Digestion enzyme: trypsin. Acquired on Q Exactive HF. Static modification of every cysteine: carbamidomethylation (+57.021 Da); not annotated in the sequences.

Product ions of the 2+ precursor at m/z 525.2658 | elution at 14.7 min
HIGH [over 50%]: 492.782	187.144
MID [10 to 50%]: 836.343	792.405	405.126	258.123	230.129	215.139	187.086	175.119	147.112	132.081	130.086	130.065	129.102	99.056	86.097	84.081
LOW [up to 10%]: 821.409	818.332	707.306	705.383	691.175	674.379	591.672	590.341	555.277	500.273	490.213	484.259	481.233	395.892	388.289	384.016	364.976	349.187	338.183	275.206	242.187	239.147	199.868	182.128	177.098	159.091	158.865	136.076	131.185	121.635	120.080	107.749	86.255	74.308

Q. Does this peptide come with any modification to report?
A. No, nothing to report.

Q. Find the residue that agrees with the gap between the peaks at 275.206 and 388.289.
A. Spacing 113.083 -> leucine or isoleucine (L/I), residue mass 113.084.

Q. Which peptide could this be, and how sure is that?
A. AWSDSDLKK
Match probability: 99%

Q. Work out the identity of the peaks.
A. 147.112 y1, 275.206 y2, 388.289 y3, 590.341 y5, 792.405 y7, 258.123 b2, 129.102 y1-18, 130.086 y1-17, 481.233 y8-17^2, 230.129 a2, 405.126 int(SDSD), 84.081 imm K-17, 86.097 imm L/I, 159.091 imm W